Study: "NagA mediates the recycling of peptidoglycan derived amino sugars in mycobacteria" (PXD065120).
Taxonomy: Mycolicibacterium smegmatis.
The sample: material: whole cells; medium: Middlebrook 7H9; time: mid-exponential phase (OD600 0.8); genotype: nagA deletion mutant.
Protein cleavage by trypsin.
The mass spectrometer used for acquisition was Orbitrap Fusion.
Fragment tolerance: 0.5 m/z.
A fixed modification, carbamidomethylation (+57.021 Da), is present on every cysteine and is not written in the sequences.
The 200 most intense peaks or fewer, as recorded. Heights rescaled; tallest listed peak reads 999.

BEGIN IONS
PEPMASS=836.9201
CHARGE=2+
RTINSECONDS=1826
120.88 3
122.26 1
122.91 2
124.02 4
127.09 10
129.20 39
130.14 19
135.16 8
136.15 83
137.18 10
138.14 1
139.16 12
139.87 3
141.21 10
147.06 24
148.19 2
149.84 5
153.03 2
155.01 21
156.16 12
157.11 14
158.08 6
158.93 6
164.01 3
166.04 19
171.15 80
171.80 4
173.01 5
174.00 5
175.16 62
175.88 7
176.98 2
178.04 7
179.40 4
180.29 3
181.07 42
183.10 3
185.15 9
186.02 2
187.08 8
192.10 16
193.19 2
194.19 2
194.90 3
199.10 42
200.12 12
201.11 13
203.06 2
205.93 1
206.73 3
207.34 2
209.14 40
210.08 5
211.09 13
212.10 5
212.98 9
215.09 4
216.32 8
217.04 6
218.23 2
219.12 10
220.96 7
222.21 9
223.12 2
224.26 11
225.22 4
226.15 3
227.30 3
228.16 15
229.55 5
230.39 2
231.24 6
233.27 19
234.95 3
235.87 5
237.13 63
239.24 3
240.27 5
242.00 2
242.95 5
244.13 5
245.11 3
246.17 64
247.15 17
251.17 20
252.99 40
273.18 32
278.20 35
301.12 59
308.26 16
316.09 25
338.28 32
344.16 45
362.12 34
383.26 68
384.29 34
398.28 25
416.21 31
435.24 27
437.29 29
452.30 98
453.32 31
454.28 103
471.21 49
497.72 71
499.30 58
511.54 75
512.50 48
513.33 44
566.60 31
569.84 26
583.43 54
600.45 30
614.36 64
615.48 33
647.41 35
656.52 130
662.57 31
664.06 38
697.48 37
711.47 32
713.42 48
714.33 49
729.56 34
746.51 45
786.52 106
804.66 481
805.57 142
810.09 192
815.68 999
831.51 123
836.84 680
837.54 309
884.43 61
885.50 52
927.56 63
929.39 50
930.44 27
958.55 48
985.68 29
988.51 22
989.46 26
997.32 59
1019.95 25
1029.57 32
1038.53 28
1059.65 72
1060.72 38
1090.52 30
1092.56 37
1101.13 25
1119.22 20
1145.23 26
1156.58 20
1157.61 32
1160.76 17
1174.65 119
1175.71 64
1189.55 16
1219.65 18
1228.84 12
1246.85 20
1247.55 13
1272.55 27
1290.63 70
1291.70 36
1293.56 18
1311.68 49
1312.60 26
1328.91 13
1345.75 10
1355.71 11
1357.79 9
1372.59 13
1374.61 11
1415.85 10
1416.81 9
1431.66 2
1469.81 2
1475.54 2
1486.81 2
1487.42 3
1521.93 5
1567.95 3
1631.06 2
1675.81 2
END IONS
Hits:
1. TPYHDTVIYEAHVK	99%
Modifications: none | Matched intensity: 25% | Bond coverage: 12 of 13 | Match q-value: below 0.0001 | Protein: Glycogen debranching enzyme GlgX (glgX, A0QX62) | Protein positions: 165-178 | Taxon: Mycolicibacterium smegmatis | Neutral mass: 1671.826 Da
Peak annotations: 656.52: y11(2+), 1174.65: y10, 786.52: y13(2+), 454.28: y4, 136.15: immonium Y, 171.15: a2, 1059.65: y9, 1290.63: b11, 383.26: y3, 246.17: y2, 614.36: b5, 1175.71: y10 isotope, 927.56: b8, 499.30: b4, 583.43: y5, 1311.68: y11, 958.55: y8, 344.16: b3-H2O, 746.51: y6, 181.07: b2-H2O, 199.10: b2, 129.20: y1-H2O, 1060.72: y9 isotope, 697.48: b6-H2O, 1291.70: b11 isotope, 362.12: b3, 615.48: b5 isotope, 1157.61: y10-NH3, 1090.52: b9, 437.29: y4-NH3, 1272.55: b11-H2O, 1312.60: y11 isotope, 147.06: y1